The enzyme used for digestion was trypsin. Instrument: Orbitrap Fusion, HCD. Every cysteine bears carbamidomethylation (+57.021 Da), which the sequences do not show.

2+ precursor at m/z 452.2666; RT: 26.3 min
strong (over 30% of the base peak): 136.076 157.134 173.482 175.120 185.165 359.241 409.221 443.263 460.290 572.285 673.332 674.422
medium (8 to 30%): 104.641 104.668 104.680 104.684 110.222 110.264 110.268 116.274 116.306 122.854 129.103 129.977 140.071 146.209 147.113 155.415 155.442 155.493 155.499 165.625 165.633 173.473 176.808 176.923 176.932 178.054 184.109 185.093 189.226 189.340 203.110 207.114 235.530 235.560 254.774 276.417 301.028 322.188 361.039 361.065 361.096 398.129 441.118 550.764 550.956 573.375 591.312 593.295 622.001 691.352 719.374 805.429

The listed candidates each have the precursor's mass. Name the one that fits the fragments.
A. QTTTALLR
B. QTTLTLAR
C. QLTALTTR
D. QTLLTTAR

Best fit: B
b and y ion matches: 3 for A, 5 for B, 1 for C and 2 for D.

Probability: 0.99
Peaks accounted for: y4 460.290; y6 674.422; y1 175.120; precursor-H2O++ 443.263; y3 359.241; y5 573.375